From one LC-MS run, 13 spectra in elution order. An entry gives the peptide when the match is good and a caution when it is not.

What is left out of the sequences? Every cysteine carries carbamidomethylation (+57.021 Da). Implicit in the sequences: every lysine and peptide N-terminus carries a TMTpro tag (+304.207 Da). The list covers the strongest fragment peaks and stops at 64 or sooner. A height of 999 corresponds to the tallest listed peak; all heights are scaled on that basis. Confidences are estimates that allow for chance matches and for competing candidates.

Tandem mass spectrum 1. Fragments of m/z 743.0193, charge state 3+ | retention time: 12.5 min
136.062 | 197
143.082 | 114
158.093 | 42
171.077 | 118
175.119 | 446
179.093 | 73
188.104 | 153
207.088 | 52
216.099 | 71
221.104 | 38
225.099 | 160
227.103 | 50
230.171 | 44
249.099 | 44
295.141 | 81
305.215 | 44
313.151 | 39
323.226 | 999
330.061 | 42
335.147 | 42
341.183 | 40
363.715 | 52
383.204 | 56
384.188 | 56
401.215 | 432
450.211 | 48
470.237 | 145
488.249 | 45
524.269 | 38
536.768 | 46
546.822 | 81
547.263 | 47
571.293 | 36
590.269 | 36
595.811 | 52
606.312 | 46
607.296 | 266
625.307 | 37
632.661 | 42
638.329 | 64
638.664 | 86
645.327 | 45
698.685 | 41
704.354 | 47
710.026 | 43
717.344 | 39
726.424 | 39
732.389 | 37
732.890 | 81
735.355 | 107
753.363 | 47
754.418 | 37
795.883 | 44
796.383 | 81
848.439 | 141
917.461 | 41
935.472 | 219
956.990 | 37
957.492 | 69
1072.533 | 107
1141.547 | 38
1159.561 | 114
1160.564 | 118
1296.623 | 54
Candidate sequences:
  NTPSQHSHSIQHS[+79.9663]PER selected as M+1 (85%)
Calculated monoisotopic mass: 2225.0299 Da | Protein match: Bcl-2-associated transcription factor 1 (Bclaf1, Q8K019)
Fragment ions: y1 at 175.119, y3 at 401.215, y1-NH3 at 158.093, y3-H2O at 383.204, y3-NH3 at 384.188, y4-H3PO4 at 470.237, y5-H3PO4 at 607.296, y6-H3PO4 at 735.355, y7-H3PO4 at 848.439, y8-H3PO4 at 935.472, y9-H3PO4 at 1072.533, y9-H3PO4²⁺ at 536.768, y10-H3PO4 at 1159.561, y11-H3PO4 at 1296.623, precursor-H3PO4³⁺ at 710.026, int. PSQ-H2O at 295.141, int. PSQ at 313.151, int. PSQH at 450.211, cleaved tag at 305.215, y10-H3PO4+i at 1160.564

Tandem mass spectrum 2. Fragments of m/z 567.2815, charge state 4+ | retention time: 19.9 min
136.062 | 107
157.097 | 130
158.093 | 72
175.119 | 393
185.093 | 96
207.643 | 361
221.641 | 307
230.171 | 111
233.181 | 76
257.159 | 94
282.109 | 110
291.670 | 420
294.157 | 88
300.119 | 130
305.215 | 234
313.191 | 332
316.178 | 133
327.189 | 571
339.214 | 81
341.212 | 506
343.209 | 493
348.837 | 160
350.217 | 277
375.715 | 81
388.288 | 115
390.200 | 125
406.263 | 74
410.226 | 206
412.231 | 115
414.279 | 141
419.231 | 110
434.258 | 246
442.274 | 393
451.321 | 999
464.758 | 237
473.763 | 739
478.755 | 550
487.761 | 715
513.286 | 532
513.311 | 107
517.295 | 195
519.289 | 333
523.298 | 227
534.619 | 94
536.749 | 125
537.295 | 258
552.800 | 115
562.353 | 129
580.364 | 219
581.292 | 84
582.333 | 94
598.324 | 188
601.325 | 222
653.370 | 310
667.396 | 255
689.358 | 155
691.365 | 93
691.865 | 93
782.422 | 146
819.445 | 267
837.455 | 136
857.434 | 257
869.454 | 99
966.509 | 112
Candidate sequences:
  HAS[+79.9663]APSHVQPSDSEK selected as M+1 (90%)
Calculated monoisotopic mass: 2264.1084 Da | Protein match: TBC1 domain family member 4 (Tbc1d4, Q8BYJ6)
Fragment ions: y1 at 451.321, y2 at 580.364, y3 at 667.396, y4 at 782.422, y5 at 869.454, y6 at 966.509, b1 at 442.274, b1²⁺ at 221.641, b2 at 513.311, b2²⁺ at 257.159, b7²⁺ at 536.749, y2-H2O at 562.353, b3-H3PO4 at 582.333, b3-H3PO4²⁺ at 291.670, b4-H3PO4 at 653.370, b4-H3PO4²⁺ at 327.189, b5-H3PO4²⁺ at 375.715, b6-H3PO4 at 837.455, b6-H3PO4²⁺ at 419.231, b7-H3PO4²⁺ at 487.761, b8-H3PO4²⁺ at 537.295, b9-H3PO4²⁺ at 601.325, a1 at 414.279, int. PS-CO at 157.097, int. PS at 185.093, int. PSD-H2O at 282.109, int. PSD at 300.119, cleaved tag at 305.215

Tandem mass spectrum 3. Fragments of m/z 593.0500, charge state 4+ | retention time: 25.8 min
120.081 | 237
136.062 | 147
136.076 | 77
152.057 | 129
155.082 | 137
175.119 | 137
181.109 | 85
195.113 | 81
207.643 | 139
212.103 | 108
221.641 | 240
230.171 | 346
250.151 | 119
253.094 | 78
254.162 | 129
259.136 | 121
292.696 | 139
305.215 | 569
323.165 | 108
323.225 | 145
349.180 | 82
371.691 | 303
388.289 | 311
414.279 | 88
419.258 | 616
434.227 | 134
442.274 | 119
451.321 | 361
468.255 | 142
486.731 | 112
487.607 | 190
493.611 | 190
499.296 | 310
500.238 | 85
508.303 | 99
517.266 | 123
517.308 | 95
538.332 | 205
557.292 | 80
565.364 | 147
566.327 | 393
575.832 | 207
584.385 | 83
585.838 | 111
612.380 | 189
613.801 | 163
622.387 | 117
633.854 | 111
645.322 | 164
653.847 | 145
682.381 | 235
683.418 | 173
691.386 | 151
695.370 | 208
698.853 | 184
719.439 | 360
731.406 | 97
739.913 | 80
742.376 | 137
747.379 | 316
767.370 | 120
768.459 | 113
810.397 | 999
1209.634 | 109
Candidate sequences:
  NFEDPPNHARS[+79.9663]PGNK selected as M+1 (99%)
Calculated monoisotopic mass: 2367.1618 Da | Protein match: DNA (cytosine-5)-methyltransferase 1 (Dnmt1, P13864)
Fragment ions: y1 at 451.321, y2 at 565.364, y3 at 622.387, y4 at 719.439, y7²⁺ at 557.292, b1 at 419.258, b2 at 566.327, b3 at 695.370, b4 at 810.397, y7-H3PO4²⁺ at 508.303, y9-H3PO4²⁺ at 633.854, y10-H3PO4²⁺ at 682.381, a2 at 538.332, Imm-F at 120.081, cleaved tag at 305.215

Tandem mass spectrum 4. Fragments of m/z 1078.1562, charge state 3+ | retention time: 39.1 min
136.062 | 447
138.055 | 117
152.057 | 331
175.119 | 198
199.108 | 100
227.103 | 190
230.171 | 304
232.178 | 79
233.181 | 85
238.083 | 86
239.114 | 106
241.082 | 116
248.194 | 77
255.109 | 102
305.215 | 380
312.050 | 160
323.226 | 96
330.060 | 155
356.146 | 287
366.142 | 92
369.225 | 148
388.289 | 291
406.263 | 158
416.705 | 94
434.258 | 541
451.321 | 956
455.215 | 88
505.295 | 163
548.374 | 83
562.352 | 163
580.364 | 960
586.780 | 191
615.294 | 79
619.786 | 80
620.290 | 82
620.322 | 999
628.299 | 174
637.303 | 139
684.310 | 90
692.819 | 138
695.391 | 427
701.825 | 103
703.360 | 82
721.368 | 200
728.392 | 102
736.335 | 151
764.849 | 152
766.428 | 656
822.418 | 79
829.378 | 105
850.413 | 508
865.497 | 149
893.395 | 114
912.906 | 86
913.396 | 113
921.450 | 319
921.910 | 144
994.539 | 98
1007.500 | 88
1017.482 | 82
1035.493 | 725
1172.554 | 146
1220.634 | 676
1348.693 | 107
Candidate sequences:
  EADTEANHTES[+79.9663]GQEGAPEEVADEK selected as M+1 (60%)
  EADTEANHT[+79.9663]ESGQEGAPEEVADEK selected as M+1 (40%)
Protein match: Condensin complex subunit 2 (Ncaph, Q8C156)
Fragment ions under the best match: y1 at 451.321, y2 at 580.364, y3 at 695.391, y4 at 766.428, y5 at 865.497, y6 at 994.539, y8 at 1220.634, y10 at 1348.693, b1 at 434.258, b2 at 505.295, b3 at 620.322, b4 at 721.368, b5 at 850.413, b6 at 921.450, b7 at 1035.493, b8 at 1172.554, b8²⁺ at 586.780, b9²⁺ at 637.303, b10²⁺ at 701.825, y2-H2O at 562.352, b4-H2O at 703.360, b7-H2O at 1017.482, b9-H2O²⁺ at 628.299, b10-H2O²⁺ at 692.819, b11-H3PO4²⁺ at 736.335, b12-H3PO4²⁺ at 764.849, b14-H3PO4²⁺ at 893.395, b15-H3PO4²⁺ at 921.910, a1 at 406.263, a5 at 822.418, a7 at 1007.500, int. PE-CO at 199.108, int. PE at 227.103, int. HT at 239.114, int. PEE at 356.146, int. PEEV at 455.215, cleaved tag at 305.215

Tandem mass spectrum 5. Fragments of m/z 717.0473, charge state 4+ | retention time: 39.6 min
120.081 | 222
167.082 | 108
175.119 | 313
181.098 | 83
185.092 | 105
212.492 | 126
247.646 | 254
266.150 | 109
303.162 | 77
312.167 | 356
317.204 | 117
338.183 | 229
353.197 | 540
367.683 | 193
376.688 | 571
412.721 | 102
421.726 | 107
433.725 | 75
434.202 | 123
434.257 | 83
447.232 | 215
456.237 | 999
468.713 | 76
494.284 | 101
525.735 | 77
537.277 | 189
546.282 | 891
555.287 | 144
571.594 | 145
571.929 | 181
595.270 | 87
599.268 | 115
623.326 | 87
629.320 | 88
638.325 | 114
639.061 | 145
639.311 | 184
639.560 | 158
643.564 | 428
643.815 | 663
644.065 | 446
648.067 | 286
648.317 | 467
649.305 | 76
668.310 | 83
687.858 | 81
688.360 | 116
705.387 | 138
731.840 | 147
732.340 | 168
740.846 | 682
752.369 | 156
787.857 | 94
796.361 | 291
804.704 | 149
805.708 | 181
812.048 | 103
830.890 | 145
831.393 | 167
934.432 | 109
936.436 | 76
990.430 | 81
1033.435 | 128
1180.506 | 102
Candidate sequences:
  ERDHS[+79.9663]PT[+79.9663]PSVFNS[+79.9663]DEERYR (95%)
Calculated monoisotopic mass: 2864.1530 Da | Protein match: Pre-mRNA 3'-end-processing factor FIP1 (Fip1l1, Q9D824)
Fragment ions: y1 at 175.119, y2 at 338.183, y3 at 494.284, y3²⁺ at 247.646, y4 at 623.326, y4²⁺ at 312.167, y5 at 752.369, y5²⁺ at 376.688, y6²⁺ at 434.202, b1 at 434.257, b3 at 705.387, b3²⁺ at 353.197, b4²⁺ at 421.726, y4-H2O²⁺ at 303.162, y5-H2O²⁺ at 367.683, y7-H3PO4²⁺ at 468.713, y8-H3PO4²⁺ at 525.735, y9-H3PO4²⁺ at 599.268, y12-H3PO4²⁺ at 740.846, b3-NH3 at 688.360, b4-H2O²⁺ at 412.721, b5-H3PO4²⁺ at 456.237, b7-H3PO4²⁺ at 595.270, int. PS-H2O at 167.082, int. PS at 185.092, Imm-F at 120.081

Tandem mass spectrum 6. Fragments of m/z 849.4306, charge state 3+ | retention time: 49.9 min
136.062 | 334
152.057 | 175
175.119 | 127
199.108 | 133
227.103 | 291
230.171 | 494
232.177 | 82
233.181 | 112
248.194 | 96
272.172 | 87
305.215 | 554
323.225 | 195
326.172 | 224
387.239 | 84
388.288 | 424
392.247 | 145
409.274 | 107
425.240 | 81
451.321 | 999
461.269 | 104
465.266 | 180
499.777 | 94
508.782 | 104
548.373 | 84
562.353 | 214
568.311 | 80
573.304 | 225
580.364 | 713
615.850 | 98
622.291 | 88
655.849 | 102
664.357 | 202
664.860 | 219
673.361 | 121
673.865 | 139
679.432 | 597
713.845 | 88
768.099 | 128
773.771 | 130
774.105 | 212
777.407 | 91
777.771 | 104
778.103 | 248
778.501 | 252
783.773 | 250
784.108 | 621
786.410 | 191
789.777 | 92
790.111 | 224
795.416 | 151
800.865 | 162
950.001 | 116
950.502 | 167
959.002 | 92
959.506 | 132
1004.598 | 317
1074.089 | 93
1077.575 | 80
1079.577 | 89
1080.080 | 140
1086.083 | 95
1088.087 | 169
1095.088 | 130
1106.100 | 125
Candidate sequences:
  SS[+79.9663]RRSS[+79.9663]SELSPEVVEK selected as M+1 (25%)
  SS[+79.9663]RRSSS[+79.9663]ELSPEVVEK selected as M+1 (25%)
  SS[+79.9663]RRS[+79.9663]SSELSPEVVEK selected as M+1 (20%)
Fragment ions under the best match: y1 at 451.321, y2 at 580.364, y3 at 679.432, y4 at 778.501, y6 at 1004.598, b1 at 392.247, y2-H2O at 562.353, b2-H3PO4 at 461.269, b4-H3PO4²⁺ at 387.239, b8-H3PO4²⁺ at 622.291, int. PEV at 326.172, int. PEVV at 425.240, cleaved tag at 305.215

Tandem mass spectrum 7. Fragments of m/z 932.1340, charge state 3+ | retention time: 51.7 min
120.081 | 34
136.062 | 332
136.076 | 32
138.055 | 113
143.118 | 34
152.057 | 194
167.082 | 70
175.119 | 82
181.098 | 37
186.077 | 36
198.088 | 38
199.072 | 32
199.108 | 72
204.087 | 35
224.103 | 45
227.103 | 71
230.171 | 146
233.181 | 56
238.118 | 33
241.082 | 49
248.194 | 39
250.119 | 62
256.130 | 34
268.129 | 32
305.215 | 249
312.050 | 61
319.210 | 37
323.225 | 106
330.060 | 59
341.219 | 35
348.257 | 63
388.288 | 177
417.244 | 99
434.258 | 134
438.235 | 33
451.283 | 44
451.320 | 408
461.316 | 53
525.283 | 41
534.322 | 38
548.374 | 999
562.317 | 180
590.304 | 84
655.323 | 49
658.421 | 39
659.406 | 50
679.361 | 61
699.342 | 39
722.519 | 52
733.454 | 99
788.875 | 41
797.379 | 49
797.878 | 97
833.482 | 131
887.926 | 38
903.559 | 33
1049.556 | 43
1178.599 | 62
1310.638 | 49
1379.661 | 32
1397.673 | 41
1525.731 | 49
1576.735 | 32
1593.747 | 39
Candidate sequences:
  RLSGDSEEMSQS[+79.9663]PTGLGQPK selected as M+2 (85%)
  RLSGDSEEMS[+79.9663]QSPTGLGQPK selected as M+2 (10%)
Calculated monoisotopic mass: 2791.3709 Da | Protein match: Bromodomain adjacent to zinc finger domain protein 2A (Baz2a, Q91YE5)
Fragment ions under the best match: y1 at 451.320, y2 at 548.374, y4 at 733.454, y6 at 903.559, b1 at 461.316, b5 at 833.482, b5²⁺ at 417.244, b7 at 1049.556, b7²⁺ at 525.283, b8 at 1178.599, b9²⁺ at 655.323, y3-H2O at 658.421, y3-NH3 at 659.406, b12-H3PO4 at 1593.747, b12-H3PO4²⁺ at 797.379, int. PTG-H2O at 238.118, int. PTG at 256.130, cleaved tag at 305.215, b12-H3PO4²⁺+i at 797.878

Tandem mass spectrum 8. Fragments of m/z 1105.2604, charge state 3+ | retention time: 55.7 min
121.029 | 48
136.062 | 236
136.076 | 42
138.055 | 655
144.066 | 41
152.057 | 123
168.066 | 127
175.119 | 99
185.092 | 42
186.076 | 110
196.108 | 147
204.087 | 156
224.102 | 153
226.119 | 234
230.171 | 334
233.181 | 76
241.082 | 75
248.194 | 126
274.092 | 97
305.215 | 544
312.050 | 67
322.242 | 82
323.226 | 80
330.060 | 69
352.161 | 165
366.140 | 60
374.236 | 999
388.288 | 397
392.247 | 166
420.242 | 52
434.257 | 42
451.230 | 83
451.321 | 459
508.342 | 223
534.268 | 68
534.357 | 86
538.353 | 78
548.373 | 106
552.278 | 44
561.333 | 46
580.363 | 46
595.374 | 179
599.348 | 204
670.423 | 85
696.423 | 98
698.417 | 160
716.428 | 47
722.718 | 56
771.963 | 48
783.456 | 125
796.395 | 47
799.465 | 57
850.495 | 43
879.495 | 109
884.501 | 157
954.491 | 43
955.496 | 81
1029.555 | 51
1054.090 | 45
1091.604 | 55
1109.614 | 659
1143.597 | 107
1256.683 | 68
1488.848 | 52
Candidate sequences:
  S[+79.9663]PQVTTENITTNTKPQTSTSGK selected as M+1 (98%)
Calculated monoisotopic mass: 3311.7432 Da | Protein match: Proliferation marker protein Ki-67 (Mki67, E9PVX6)
Fragment ions: y1 at 451.321, y2 at 508.342, y3 at 595.374, y4 at 696.423, y5 at 783.456, y6 at 884.501, y8 at 1109.614, b4 at 796.395, y8-H2O at 1091.604, b3-H3PO4 at 599.348, b4-H3PO4 at 698.417, b5-H3PO4 at 799.465, b7-H3PO4 at 1029.555, b8-H3PO4 at 1143.597, b9-H3PO4 at 1256.683, cleaved tag at 305.215

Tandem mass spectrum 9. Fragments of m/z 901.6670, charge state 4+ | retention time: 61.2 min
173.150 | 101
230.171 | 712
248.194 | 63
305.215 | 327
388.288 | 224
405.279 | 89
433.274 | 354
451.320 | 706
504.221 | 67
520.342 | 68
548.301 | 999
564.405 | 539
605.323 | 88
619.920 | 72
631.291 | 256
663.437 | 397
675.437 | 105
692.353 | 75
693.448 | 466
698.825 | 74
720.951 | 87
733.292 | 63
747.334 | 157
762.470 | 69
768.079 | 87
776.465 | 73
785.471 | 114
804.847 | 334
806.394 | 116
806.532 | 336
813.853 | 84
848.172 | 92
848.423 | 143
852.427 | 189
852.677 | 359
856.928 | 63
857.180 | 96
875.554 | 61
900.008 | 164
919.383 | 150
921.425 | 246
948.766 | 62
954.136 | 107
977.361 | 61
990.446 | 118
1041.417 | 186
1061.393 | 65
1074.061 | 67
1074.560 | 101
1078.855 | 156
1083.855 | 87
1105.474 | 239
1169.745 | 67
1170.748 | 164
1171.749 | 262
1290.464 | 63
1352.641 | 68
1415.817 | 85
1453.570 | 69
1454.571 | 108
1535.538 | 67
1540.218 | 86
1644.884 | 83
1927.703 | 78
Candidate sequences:
  QN[+0.9840]GS[+79.9663]NDSDRYSDNDEDS[+79.9663]KIELK selected as M+1 (90%)
Calculated monoisotopic mass: 3601.6280 Da | Protein match: Lamina-associated polypeptide 2, isoforms beta/delta/epsilon/gamma (Tmpo, Q61029)
Fragment ions: y1 at 451.320, y2 at 564.405, y3 at 693.448, y4 at 806.532, y5²⁺ at 619.920, b1 at 433.274, b2 at 548.301, b3 at 605.323, y3-H2O at 675.437, y8-H3PO4²⁺ at 776.465, b7-H3PO4 at 990.446, b8-H3PO4 at 1105.474, b9-H3PO4²⁺ at 631.291, b12-H3PO4²⁺ at 813.853, a1 at 405.279, cleaved tag at 305.215

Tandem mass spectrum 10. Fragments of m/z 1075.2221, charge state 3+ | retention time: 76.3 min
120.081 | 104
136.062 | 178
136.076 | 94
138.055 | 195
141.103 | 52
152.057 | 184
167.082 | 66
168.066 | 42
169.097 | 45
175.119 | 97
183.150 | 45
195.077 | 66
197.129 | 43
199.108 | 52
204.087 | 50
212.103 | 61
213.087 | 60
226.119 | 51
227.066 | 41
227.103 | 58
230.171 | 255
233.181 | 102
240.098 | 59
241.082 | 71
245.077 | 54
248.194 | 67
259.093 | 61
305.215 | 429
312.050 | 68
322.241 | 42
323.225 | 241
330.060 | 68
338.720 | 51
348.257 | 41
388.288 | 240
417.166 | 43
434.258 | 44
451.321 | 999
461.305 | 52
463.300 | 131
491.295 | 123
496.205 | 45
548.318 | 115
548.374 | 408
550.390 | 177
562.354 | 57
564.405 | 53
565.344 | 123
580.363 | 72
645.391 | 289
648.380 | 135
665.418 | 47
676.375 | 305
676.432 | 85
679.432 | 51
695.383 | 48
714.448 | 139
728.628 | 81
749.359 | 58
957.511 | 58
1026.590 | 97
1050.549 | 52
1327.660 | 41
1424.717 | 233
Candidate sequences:
  WGQPPSPTPVPRPPDADPNTPS[+79.9663]PK (80%)
  WGQPPSPTPVPRPPDADPNT[+79.9663]PSPK (10%)
Protein match: Chromodomain-helicase-DNA-binding protein 4 (Chd4, Q6PDQ2)
Fragment ions under the best match: y1 at 451.321, y2 at 548.374, b1 at 491.295, b2 at 548.318, b3 at 676.375, b6 at 957.511, b17²⁺ at 1050.549, y4-H3PO4 at 714.448, y7-H3PO4 at 1026.590, a1 at 463.300, a3 at 648.380, int. PPDAD at 496.205, cleaved tag at 305.215

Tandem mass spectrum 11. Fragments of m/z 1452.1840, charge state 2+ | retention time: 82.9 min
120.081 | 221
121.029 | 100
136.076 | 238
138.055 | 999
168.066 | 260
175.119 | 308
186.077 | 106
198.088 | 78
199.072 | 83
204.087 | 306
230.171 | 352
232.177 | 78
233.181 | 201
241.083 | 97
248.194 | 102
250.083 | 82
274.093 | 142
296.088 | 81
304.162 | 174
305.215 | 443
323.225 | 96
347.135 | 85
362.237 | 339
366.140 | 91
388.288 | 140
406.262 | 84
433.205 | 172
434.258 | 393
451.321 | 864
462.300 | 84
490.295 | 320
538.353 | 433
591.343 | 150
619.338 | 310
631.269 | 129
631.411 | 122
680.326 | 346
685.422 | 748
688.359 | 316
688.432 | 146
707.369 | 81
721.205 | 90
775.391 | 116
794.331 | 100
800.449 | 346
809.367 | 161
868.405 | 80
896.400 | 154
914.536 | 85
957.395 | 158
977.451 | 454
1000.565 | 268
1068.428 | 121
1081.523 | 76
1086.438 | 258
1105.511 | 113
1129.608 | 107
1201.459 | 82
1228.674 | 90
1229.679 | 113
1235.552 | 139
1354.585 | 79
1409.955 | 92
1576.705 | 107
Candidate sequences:
  GQES[+79.9663]SSDQEQVDVESIDFSK selected as M+1 (55%)
  GQESS[+79.9663]SDQEQVDVESIDFSK selected as M+1 (20%)
  GQESSS[+79.9663]DQEQVDVESIDFSK selected as M+1 (20%)
Protein match: Chromosome alignment-maintaining phosphoprotein 1 (Champ1, Q8K327)
Fragment ions under the best match: y1 at 451.321, y2 at 538.353, y3 at 685.422, y4 at 800.449, y6 at 1000.565, y7 at 1129.608, y8 at 1228.674, b1 at 362.237, b2 at 490.295, b3 at 619.338, b4-H3PO4 at 688.359, b5-H3PO4 at 775.391, b7-H3PO4 at 977.451, b8-H3PO4 at 1105.511, b12-H3PO4 at 1576.705, a2 at 462.300, a3 at 591.343, Imm-F at 120.081, cleaved tag at 305.215, y8+i at 1229.679

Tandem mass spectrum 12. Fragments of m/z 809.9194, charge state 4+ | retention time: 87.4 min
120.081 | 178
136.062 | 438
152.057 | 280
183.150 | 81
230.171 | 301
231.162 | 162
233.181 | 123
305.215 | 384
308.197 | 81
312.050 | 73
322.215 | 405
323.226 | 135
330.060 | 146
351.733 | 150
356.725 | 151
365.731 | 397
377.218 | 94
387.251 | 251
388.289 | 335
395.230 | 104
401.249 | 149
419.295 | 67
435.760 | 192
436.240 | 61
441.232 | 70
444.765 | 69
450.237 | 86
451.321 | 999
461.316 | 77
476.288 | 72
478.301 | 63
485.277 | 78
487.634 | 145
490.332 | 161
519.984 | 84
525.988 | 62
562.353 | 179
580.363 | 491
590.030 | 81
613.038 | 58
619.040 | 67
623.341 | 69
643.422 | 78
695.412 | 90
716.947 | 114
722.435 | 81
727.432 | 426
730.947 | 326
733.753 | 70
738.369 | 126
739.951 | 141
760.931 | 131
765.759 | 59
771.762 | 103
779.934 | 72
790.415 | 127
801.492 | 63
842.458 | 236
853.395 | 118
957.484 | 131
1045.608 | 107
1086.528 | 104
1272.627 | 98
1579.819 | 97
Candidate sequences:
  RLS[+79.9663]SAST[+79.9663]GKPPLSVEDDFEK selected as M+1 (85%)
  RLS[+79.9663]SAS[+79.9663]TGKPPLSVEDDFEK selected as M+1 (5%)
Calculated monoisotopic mass: 3234.6396 Da | Protein match: Zinc finger CCCH domain-containing protein 11A (Zc3h11a, Q6NZF1)
Fragment ions under the best match: y1 at 451.321, y2 at 580.363, y3 at 727.432, y4 at 842.458, y5 at 957.484, y6 at 1086.528, y8 at 1272.627, y11 at 1579.819, y11²⁺ at 790.415, b1 at 461.316, b1²⁺ at 231.162, b5²⁺ at 450.237, y2-H2O at 562.353, b3-H3PO4 at 643.422, b3-H3PO4²⁺ at 322.215, b4-H3PO4²⁺ at 365.731, b5-H3PO4 at 801.492, b5-H3PO4²⁺ at 401.249, b5-H2O²⁺ at 441.232, b6-H3PO4²⁺ at 444.765, b9-H3PO4²⁺ at 779.934, int. PPL at 308.197, int. PPLS at 395.230, int. GK at 490.332, int. PPLSVE at 623.341, Imm-F at 120.081, cleaved tag at 305.215

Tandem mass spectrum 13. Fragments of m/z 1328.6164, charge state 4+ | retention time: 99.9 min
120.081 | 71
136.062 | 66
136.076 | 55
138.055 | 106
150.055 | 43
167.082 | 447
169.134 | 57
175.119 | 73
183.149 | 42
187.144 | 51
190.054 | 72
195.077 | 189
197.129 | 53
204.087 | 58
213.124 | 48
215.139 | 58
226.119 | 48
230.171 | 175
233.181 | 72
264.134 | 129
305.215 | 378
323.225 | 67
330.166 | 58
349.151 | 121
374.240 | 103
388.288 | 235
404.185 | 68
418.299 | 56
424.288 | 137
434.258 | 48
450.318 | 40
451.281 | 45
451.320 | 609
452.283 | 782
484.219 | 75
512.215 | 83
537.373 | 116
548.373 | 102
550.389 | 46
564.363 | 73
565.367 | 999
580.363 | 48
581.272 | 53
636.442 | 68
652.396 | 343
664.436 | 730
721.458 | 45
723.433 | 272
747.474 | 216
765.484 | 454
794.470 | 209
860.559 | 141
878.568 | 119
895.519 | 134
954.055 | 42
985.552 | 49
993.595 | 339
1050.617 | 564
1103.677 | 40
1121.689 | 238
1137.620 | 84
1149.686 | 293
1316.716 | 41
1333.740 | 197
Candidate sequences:
  FSHSACYYDANQSM[+15.9949]YVFGGCTQSSCNAAFNDLWRLDLNSK selected as M+2 (50%)
Fragment ions: y1 at 451.320, y3 at 652.396, y4 at 765.484, y6 at 993.595, y7 at 1149.686, b1 at 452.283, y4-H2O at 747.474, y4-H2O²⁺ at 374.240, a1 at 424.288, Imm-F at 120.081, Imm-Y at 136.076, cleaved tag at 305.215

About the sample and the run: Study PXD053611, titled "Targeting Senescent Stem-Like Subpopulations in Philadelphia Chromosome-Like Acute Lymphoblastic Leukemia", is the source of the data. The sample was taken from Mus musculus. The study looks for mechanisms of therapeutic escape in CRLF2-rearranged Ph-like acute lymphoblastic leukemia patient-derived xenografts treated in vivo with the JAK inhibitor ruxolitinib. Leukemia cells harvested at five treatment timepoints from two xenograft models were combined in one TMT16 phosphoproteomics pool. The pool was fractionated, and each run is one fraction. Cells were lysed, digested, desalted and labelled with TMT16, then pooled. The pool was separated by high-pH HPLC into 40 fractions concatenated to 20. Phosphopeptides were enriched with TiO2 and analysed on a Q Exactive HF. Sample details: run type: fraction series; material: leukemia cells from xenograft; health: CRLF2-rearranged Ph-like B-cell acute lymphoblastic leukemia; treatment: ruxolitinib in vivo; extract: TiO2 phosphopeptide enrichment; mixed channels: ruxolitinib 0, 3, 7, 28, 56 days in two xenograft models; fraction: 3. Proteins were subjected to digestion with trypsin. MS2 spectra: HCD, acquired on Q Exactive HF.